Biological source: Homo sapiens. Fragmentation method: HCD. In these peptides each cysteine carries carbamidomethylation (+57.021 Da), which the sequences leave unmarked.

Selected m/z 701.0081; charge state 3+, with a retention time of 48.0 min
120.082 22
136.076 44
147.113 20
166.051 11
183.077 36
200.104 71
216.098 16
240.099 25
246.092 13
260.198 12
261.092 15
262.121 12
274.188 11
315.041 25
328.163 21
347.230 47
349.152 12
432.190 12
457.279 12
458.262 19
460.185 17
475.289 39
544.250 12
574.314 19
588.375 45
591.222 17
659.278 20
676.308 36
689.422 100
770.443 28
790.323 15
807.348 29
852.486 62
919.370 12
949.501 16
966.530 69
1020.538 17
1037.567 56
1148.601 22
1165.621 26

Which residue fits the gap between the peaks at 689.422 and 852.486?
The match is tyrosine (Y): gap 163.064, residue mass 163.063.

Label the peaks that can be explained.
120.082: immonium F
136.076: immonium Y
147.113: y1
183.077: b2-NH3
200.104: b2
216.098: internal QS
246.092: internal NM
260.198: y2
261.092: internal ME
262.121: internal FN
328.163: b3
347.230: y3
349.152: internal SFN
457.279: y4-H2O
458.262: y4-NH3
460.185: internal MEQA
475.289: y4
544.250: b5-H2O
574.314: y10-H2O(2+)
588.375: y5
659.278: b6-NH3
676.308: b6
689.422: y6
790.323: b7-NH3
807.348: b7
852.486: y7
919.370: b8-NH3
949.501: y8-NH3
966.530: y8
1020.538: y9-NH3
1037.567: y9
1148.601: y10-NH3
1165.621: y10

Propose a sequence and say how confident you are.
AQQSFNMEQANYTIQSLK
Chance of being right: 0.99

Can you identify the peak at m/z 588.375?
Peak m/z 588.375 -> y5: the last 5 residues (IQSLK), charge 1+.

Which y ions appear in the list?
y1, y2, y3, y4, y5, y6, y7, y8, y9 and y10.

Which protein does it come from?
Charged multivesicular body protein 5 (CHMP5, Q9NZZ3), residues 83 to 100.